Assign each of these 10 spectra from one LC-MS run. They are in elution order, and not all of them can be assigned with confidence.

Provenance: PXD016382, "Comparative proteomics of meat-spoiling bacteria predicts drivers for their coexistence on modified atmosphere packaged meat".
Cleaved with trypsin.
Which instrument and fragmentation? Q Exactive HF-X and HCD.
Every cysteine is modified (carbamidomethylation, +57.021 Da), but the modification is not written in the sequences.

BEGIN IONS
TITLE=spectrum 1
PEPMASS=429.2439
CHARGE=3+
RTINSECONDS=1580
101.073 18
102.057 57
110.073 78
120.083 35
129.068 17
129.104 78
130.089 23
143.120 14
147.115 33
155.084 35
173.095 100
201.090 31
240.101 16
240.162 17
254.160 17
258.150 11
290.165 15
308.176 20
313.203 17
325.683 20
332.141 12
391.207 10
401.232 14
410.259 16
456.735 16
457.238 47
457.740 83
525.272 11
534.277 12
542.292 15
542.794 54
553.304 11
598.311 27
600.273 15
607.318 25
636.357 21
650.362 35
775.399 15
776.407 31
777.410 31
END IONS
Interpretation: no peptide assigned

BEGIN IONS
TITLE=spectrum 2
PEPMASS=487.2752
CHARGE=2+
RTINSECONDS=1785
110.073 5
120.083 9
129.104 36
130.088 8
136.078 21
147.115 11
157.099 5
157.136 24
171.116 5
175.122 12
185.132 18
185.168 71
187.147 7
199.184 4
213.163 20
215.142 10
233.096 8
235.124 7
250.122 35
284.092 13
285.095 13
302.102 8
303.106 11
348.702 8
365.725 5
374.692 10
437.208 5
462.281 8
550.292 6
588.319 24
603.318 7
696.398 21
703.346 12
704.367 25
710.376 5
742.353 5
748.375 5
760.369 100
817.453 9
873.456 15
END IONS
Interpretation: none found

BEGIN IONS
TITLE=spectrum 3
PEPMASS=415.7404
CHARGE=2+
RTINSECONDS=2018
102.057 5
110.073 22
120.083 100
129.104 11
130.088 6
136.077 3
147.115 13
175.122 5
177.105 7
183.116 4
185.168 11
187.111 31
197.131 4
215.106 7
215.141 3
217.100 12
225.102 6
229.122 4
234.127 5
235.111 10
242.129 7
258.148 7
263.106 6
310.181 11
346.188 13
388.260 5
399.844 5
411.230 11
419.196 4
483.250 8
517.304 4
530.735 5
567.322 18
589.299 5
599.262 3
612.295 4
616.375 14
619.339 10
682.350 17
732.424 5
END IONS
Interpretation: DVVELQK
Confidence: 0.80
Other possibilities: another sequence or form 0.20
Matched peaks:
102.057  E immonium
129.104  y1-H2O
130.088  y1-NH3
147.115  y1
187.111  a2
215.106  b2
258.148  y2-NH3
388.260  y3
517.304  y4
616.375  y5
Looks chimeric with: FDGVTYK [z=2] - b2 263.106, y2 310.181, y3 411.230, b4 419.196, y5 567.322, y6 682.350

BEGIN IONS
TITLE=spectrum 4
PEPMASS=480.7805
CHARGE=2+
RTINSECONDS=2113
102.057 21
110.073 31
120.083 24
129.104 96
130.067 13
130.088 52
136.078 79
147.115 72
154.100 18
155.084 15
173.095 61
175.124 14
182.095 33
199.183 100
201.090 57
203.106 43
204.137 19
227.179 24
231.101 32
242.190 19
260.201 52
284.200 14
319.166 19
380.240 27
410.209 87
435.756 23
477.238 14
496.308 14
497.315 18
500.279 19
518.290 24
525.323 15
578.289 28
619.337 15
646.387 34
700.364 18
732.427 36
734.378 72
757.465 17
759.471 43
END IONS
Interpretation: LGLSENTVK
Confidence: 0.25
Other possibilities: EAEKELLK isolated at M+1 0.05; another sequence or form 0.70
More than one peptide fits the precursor and some of the fragments.
Matched peaks under the best match:
130.088  y1-NH3
147.115  y1
284.200  b3
500.279  b5

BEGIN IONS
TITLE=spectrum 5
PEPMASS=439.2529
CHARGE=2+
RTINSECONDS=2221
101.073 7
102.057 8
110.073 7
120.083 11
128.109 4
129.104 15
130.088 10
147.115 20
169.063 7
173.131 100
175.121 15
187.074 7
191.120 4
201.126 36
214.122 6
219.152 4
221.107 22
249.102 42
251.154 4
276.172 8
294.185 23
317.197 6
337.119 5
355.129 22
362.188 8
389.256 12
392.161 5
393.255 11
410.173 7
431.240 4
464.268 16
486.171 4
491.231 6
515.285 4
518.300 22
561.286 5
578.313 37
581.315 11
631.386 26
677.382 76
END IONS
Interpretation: no confident match

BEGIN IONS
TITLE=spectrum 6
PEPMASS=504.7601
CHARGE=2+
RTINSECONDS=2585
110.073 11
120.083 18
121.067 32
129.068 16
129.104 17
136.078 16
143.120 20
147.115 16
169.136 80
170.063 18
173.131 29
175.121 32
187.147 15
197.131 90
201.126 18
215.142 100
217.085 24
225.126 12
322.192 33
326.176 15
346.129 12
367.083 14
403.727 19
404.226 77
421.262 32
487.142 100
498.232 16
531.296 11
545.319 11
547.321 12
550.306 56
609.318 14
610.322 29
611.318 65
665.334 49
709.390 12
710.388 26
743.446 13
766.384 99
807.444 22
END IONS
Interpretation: TIEDFQQK
Confidence: 0.50
Other possibilities: another sequence or form 0.50
Matched peaks:
120.083  F immonium
147.115  y1
187.147  a2
197.131  b2-H2O
215.142  b2
326.176  b3-H2O
550.306  y4
665.334  y5

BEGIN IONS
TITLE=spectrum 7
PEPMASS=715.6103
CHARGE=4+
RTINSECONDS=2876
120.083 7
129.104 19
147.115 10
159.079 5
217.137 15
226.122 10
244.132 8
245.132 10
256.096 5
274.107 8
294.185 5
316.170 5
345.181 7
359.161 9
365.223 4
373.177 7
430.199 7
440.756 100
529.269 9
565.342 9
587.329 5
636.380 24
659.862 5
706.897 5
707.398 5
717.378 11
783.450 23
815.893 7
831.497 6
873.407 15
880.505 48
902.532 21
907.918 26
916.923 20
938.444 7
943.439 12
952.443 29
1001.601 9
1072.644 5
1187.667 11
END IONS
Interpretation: unidentified

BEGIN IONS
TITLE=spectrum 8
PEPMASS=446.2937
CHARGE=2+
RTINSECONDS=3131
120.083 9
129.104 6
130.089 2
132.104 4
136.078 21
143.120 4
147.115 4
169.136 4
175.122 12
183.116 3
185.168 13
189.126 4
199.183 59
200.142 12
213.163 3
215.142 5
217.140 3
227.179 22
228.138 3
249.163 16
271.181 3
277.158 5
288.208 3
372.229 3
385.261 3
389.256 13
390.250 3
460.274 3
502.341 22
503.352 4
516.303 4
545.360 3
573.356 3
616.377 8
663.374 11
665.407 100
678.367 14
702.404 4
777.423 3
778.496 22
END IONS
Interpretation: ILYLTLR
Confidence: 0.90
Other possibilities: LLYITLR 0.10
The sequence fits with Ile and with Leu.
Residues the ladder does not order: none
Matched peaks under the best match:
136.078  Y immonium
175.122  y1
199.183  a2
215.142  int(LT)
227.179  b2
249.163  int(LY-CO)
271.181  y2-NH3
277.158  int(LY)
288.208  y2
372.229  b3-H2O
389.256  y3
502.341  y4
665.407  y5
778.496  y6

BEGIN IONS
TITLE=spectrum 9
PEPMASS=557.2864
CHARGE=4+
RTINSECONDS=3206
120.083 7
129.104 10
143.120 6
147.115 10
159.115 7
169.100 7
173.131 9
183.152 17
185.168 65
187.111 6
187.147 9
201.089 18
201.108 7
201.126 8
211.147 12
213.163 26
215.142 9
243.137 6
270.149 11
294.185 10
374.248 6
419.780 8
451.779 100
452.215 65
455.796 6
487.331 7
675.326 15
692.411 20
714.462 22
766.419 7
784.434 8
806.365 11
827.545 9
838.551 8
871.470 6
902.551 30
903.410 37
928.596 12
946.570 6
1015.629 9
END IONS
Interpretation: no confident match

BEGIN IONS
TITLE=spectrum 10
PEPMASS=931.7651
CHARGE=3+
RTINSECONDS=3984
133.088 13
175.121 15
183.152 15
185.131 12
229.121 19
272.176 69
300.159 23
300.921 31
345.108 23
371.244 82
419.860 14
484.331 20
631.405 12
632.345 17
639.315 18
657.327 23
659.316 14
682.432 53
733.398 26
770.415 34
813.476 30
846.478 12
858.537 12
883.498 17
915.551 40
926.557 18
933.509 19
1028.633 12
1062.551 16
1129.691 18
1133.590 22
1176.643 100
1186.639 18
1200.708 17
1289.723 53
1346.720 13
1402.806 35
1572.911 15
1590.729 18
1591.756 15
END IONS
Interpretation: no confident match